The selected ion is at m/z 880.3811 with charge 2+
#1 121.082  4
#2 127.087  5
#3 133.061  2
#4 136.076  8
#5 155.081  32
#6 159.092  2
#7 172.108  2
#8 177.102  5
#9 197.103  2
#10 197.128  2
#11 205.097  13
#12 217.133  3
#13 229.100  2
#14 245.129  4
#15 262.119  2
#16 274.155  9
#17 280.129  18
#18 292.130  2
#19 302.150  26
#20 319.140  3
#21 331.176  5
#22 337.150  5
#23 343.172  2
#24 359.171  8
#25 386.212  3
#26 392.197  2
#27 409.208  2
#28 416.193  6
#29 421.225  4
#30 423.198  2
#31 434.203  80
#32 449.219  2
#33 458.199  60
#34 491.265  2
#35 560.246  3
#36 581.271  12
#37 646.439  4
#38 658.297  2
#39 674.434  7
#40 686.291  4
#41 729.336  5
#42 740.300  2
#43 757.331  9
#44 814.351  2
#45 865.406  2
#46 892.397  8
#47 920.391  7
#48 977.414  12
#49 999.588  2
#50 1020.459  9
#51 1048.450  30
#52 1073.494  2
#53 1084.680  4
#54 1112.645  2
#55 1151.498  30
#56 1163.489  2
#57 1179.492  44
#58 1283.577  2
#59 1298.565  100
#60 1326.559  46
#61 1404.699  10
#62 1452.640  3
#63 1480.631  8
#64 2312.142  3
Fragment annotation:
| m/z | ion |
|---|---|
| 1298.565 | a12 |
| 434.203 | y5 |
| 458.199 | b4 |
| 1326.559 | b12 |
| 1179.492 | b11 |
| 155.081 | int(PG) |
| 1151.498 | a11 |
| 1048.450 | b10 |
| 302.150 | int(FPG) |
| 280.129 | y3 |
| 205.097 | int(GF) |
| 977.414 | b9 |
| 581.271 | y6 |
| 757.331 | b7 |
| 1020.459 | a10 |
| 1480.631 | b14 |
| 359.171 | int(PGFG) |
| 892.397 | a8 |
| 136.076 | imm Y |
| 920.391 | b8 |
| 337.150 | y4 |
| 177.102 | int(GF-CO) |
| 729.336 | a7 |
| 127.087 | int(PG-CO) |
| 245.129 | int(FP) |
| 686.291 | b6 |
| 217.133 | int(FP-CO) |
| 319.140 | y4-H2O |
| 1452.640 | a14 |
| 197.103 | b2-NH3 |
| 449.219 | int(FPGF) |
| 740.300 | b7-NH3 |
| 133.061 | y2 |
| 292.130 | int(AYG) |
| 262.119 | y3-H2O |
| 814.351 | b15++ |
| 343.172 | b3 |
| 658.297 | a6 |
| 229.100 | int(PM) |
Rank 1: GREDPMAYGAMFPGFGG (prob. 99%)
Modified residues: none | Elemental formula: C78H110N20O23S2 | Mass error: -1.0 ppm | Protein match: Ameloblastin (AMBN, Q9NP70) | Location: 268-284 | Organism: Homo sapiens | Measured neutral mass: 1758.748 Da

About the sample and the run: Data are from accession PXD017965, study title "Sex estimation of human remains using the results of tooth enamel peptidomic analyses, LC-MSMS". In terms of species, the sample is from Homo sapiens. The study tests whether LC-MS/MS peptidomics of tooth enamel can estimate the sex of human remains by detecting X- and Y-chromosome amelogenin peptides. Teeth from 23 individuals of different archaeological age, preservation state and tooth generation (deciduous and permanent) were acid-etched and analysed. Two teeth were etched three times in succession; the others were etched once. The sample: material: tooth enamel (archaeological remains). No enzymatic digestion preceded the measurement of these peptides. For these measurements the instrument was Q Exactive.